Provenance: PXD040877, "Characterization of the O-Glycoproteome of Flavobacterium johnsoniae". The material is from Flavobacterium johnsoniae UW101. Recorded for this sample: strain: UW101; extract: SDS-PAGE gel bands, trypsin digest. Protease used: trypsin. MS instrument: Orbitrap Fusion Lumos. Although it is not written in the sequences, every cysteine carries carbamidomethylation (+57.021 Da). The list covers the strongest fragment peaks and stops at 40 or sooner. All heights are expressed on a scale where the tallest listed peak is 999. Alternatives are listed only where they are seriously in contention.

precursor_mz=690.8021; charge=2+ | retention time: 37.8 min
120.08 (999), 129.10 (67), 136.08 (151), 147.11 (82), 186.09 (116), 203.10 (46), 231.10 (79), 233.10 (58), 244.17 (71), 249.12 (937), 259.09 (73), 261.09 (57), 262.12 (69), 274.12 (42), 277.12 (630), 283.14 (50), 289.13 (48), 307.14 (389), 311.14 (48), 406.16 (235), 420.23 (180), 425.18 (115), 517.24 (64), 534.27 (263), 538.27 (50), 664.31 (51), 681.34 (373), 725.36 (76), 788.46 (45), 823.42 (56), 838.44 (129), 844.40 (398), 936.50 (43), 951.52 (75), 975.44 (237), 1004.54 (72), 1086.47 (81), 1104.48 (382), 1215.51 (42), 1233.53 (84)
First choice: FEEMYFNLCK 99%
Formula: C63H89N13O18S2 | Calculated monoisotopic mass: 1379.5890 Da | Residues the ladder does not order: none
Ion assignments:
ion	m/z
imm. F	120.08
y1-H2O	129.10
imm. Y	136.08
y1	147.11
EE-CO internal	231.10
EM-CO internal	233.10
a2	249.12
EE internal	259.09
EM internal	261.09
FN internal	262.12
LC internal	274.12
b2	277.12
YF-CO internal	283.14
y2-H2O	289.13
y2	307.14
YF internal	311.14
b3	406.16
y3	420.23
YFN internal	425.18
y4-NH3	517.24
y4	534.27
YFNL internal	538.27
y5-NH3	664.31
y5	681.34
y6	844.40
y7	975.44
y8-H2O	1086.47
y8	1104.48
y9-H2O	1215.51
y9	1233.53